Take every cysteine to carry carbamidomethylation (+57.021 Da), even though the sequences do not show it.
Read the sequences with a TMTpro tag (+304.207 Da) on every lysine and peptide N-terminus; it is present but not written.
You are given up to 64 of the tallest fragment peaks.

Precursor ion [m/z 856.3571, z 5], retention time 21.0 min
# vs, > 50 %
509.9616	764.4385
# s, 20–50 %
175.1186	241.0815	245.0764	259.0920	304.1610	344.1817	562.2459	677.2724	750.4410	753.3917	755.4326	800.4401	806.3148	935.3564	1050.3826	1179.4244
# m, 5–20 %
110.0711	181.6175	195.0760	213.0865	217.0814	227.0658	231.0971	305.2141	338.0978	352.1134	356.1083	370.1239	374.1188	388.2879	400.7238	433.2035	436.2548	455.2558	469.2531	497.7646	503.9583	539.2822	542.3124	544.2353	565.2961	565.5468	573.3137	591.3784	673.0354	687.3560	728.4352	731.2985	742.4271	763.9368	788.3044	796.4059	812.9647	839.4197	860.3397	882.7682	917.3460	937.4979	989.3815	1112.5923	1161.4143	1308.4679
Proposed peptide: MHNLHGTKPPPS(ph)EGS(ph)DEEEEEEDEEDEEER
Confidence: 0.70
Other contenders: MHNLHGT(ph)KPPPS(ph)EGSDEEEEEEDEEDEEER, probability 0.15; MHNLHGT(ph)KPPPSEGS(ph)DEEEEEEDEEDEEER, probability 0.15
Too few site-determining ions to place the modification firmly.
Protein match: Glutamate-rich WD repeat-containing protein 1 (GRWD1, Q9BQ67)
Assigned peaks for the first candidate:
- 175.1186: y1 +R
- 304.1610: y2 +E
- 433.2035: y3 +E
- 562.2459: y4 +E
- 677.2724: y5 +D
- 806.3148: y6 +E
- 935.3564: y7 +E
- 1050.3826: y8 +D
- 1179.4244: y9 +E
- 1308.4679: y10 +E
- 436.2548: b1 +M
- 573.3137: b2 +H
- 687.3560: b3 +N
- 344.1817: b3++
- 800.4401: b4 +L
- 400.7238: b4++
- 937.4979: b5 +H
- 469.2531: b5++
- 497.7646: b6++ +G
- 764.4385: b8++ +TK
- 509.9616: b8+++
- 812.9647: b9++ +P
- 542.3124: b9+++
- 544.2353: y4-H2O
- 788.3044: y6-H2O
- 917.3460: y7-H2O
- 1161.4143: y9-H2O
- 539.2822: b7-H2O++
- 755.4326: b8-H2O++
- 217.0814: DE-CO internal
- 227.0658: DE-H2O internal
- 231.0971: EE-CO internal
- 241.0815: EE-H2O internal
- 245.0764: DE internal
- 259.0920: EE internal
- 356.1083: DEE-H2O internal
- 374.1188: DEE internal
- 591.3784: GTK internal
- 728.4352: HGTK internal
- 110.0711: immonium H
- 305.2141: whole tag

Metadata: Species of origin: Homo sapiens. The sample: strain: RPE1; material: cells; tmt mix: wild type and Cdh1 mutant, barasertib and untreated. The digest was prepared with trypsin. Recorded with HCD fragmentation (instrument: Orbitrap Eclipse).